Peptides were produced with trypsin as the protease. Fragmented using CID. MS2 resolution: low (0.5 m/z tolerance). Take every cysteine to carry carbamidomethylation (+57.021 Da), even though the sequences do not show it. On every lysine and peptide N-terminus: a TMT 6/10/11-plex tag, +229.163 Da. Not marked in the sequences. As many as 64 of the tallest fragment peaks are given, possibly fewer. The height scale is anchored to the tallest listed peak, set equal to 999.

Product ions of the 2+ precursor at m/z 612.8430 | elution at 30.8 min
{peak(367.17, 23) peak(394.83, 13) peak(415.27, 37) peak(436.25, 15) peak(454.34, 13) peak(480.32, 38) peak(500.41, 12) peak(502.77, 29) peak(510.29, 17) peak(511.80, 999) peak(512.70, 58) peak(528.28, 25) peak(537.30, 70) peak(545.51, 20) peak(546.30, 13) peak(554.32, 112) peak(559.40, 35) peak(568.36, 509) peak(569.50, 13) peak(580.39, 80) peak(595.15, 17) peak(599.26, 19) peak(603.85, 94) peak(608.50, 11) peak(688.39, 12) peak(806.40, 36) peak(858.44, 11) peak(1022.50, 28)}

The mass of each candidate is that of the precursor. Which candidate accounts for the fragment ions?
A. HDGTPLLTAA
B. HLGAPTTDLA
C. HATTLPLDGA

Final answer: B, HLGAPTTDLA. Matched fragment ions of the b and y series: 3 for A, 11 for B and 3 for C.

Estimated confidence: confident, 99%
Peak assignments: 511.80 b8 2+, 568.36 b9 2+, 603.85 prec-H2O 2+, 580.39 a4, 537.30 b3, 480.32 b2, 806.40 b6, 1022.50 b8, 367.17 b1, 599.26 y6-H2O